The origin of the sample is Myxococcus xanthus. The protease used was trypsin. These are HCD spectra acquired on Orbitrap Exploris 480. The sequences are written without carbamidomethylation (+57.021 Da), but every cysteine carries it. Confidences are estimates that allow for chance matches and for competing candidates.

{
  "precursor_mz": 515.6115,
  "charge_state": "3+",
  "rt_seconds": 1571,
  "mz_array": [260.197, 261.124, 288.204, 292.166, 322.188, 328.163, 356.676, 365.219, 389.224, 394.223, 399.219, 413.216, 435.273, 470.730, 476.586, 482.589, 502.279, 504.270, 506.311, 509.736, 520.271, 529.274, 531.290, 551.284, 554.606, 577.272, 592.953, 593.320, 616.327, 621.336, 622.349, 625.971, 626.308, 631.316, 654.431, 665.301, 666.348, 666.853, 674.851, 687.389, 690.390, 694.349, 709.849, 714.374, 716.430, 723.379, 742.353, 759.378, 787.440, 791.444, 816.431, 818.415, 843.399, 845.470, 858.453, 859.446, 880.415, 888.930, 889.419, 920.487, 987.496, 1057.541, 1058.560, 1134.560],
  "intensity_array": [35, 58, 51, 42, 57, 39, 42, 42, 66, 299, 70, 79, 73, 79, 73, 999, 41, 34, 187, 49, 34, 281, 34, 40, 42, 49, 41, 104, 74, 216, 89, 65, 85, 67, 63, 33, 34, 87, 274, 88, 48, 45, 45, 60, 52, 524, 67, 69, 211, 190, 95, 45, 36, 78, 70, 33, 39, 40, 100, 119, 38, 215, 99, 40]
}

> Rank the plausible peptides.
VPYKHEGLDALFR, probability 99%

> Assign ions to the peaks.
y12+++ at 482.59, y12++ at 723.38, y9++ at 529.27, y11++ at 674.85, y5+ at 621.34, y9+ at 1057.54, y7+ at 791.44, y4+ at 506.31, y8+ at 920.49, y10++ at 593.32, y3+ at 435.27, y12-H2O++ at 714.37, y2+ at 322.19, b9++ at 520.27, y11-NH3++ at 666.35
Looks chimeric with: AIVDDKHFFEVQEHFAK (4+), giving y3+ at 365.22, y4+ at 502.28, y5+ at 631.32, y6+ at 759.38, y7+ at 858.45, y8+ at 987.50, y9+ at 1134.56